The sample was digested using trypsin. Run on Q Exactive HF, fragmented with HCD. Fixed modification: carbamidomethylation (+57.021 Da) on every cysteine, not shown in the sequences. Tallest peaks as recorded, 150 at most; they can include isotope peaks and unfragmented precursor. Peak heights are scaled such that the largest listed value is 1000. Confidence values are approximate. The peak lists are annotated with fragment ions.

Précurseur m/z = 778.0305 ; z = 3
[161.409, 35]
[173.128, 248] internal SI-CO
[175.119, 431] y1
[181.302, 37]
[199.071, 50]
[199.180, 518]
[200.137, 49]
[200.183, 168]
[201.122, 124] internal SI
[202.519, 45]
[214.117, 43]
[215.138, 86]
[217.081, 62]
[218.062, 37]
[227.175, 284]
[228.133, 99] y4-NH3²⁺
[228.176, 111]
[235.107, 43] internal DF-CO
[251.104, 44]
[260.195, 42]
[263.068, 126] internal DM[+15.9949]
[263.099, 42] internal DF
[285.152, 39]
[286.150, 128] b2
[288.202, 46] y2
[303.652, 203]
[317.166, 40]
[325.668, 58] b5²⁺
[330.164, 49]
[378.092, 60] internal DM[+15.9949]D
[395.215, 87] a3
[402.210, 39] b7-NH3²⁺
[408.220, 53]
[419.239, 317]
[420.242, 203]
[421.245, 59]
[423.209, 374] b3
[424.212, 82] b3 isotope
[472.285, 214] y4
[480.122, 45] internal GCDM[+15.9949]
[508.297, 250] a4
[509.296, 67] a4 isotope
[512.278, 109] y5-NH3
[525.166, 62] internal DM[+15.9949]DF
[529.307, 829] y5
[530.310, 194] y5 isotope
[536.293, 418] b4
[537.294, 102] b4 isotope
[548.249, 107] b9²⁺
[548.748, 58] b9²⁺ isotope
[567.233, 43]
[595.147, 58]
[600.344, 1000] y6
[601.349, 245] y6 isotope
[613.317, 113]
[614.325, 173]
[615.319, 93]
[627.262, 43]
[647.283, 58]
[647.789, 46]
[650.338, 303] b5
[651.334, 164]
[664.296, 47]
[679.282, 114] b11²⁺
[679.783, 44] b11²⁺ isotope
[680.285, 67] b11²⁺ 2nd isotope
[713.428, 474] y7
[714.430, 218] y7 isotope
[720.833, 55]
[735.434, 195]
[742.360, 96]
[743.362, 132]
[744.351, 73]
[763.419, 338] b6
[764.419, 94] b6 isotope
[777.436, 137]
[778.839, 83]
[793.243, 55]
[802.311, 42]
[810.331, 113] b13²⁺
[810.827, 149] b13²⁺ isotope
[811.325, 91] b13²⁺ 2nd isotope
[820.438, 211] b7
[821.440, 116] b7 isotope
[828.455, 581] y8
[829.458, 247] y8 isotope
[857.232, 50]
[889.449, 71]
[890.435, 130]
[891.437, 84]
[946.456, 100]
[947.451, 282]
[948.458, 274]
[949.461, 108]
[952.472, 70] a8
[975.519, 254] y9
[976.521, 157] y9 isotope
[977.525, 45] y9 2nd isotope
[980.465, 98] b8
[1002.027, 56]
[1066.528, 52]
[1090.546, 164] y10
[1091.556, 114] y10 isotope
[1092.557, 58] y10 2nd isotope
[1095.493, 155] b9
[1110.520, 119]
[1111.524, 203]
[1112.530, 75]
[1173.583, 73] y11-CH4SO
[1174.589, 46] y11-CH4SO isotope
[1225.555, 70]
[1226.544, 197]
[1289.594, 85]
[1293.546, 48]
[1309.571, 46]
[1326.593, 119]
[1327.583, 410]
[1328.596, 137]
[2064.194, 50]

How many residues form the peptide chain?
It contains 20 residues.

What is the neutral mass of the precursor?
That works out to 2331.070 Da: (m/z − 1.00728) × 3.

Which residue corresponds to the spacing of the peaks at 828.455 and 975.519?
The two peaks differ by 147.064; this matches phenylalanine (F), residue mass 147.068.

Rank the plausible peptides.
REHINLGCDM[+15.9949]DFDIAGPSIR (0.99)

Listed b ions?
b2, b3, b4, b5, b6, b7, b8, b9, b11 and b13.

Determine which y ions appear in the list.
y1, y2, y4, y5, y6, y7, y8, y9 and y10.

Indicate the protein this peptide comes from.
Non-selective voltage-gated ion channel VDAC1 (VDAC1, P21796, Homo sapiens), residues 120 to 139.